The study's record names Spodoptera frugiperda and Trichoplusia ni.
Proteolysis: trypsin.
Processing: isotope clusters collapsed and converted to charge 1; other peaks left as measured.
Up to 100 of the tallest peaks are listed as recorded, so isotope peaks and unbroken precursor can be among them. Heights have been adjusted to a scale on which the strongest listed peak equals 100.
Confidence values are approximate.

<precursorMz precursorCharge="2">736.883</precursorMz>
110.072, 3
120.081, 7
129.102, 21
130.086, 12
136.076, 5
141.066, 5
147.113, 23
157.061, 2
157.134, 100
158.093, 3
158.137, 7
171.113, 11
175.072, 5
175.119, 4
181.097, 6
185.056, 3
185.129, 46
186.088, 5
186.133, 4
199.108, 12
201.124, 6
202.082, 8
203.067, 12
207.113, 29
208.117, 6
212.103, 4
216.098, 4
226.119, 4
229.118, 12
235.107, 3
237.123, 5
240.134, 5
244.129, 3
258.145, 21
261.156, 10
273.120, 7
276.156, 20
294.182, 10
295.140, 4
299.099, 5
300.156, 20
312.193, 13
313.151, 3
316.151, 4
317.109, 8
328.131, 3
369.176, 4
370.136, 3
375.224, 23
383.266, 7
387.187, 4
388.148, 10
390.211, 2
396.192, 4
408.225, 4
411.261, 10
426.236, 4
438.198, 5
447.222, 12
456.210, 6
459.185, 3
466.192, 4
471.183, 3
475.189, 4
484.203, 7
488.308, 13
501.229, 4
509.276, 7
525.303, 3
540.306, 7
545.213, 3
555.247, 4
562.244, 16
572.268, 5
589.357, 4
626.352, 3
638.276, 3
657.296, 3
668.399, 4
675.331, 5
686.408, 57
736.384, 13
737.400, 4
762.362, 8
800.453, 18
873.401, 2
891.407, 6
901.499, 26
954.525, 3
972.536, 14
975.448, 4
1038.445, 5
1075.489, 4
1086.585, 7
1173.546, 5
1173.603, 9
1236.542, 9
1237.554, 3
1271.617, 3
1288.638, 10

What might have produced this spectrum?
ALDSNATNPTLVEK (prob. 0.99)

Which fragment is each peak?
y1-H2O: 129.102
y1-NH3: 130.086
y1: 147.113
a2: 157.134
int NA-CO: 158.093
a2 iso1: 158.137
int PT-CO: 171.113
int DS-CO: 175.072
int PT-H2O: 181.097
int DS-H2O: 185.056
b2: 185.129
int NA: 186.088
b2 iso1: 186.133
int PT: 199.108
int LD-CO: 201.124
int SN: 202.082
int DS: 203.067
int NP: 212.103
int TN: 216.098
int LD: 229.118
y2-H2O: 258.145
int SNA: 273.120
y2: 276.156
int PTL-H2O: 294.182
int TNP-H2O: 295.140
int DSN-H2O: 299.099
b3: 300.156
int PTL: 312.193
int TNP: 313.151
int LDS: 316.151
int DSN: 317.109
b4-H2O: 369.176
y3: 375.224
b4: 387.187
int DSNA: 388.148
int PTLV: 411.261
int NPTL: 426.236
b5-NH3: 484.203
y4: 488.308
b5: 501.229
int PTLVE: 540.306
b6-NH3: 555.247
b6: 572.268
y5: 589.357
y6-H2O: 668.399
y6: 686.408
y7: 800.453
y8: 901.499
y9-H2O: 954.525
y9: 972.536
y10: 1086.585
y11: 1173.603
y12-NH3: 1271.617
y12: 1288.638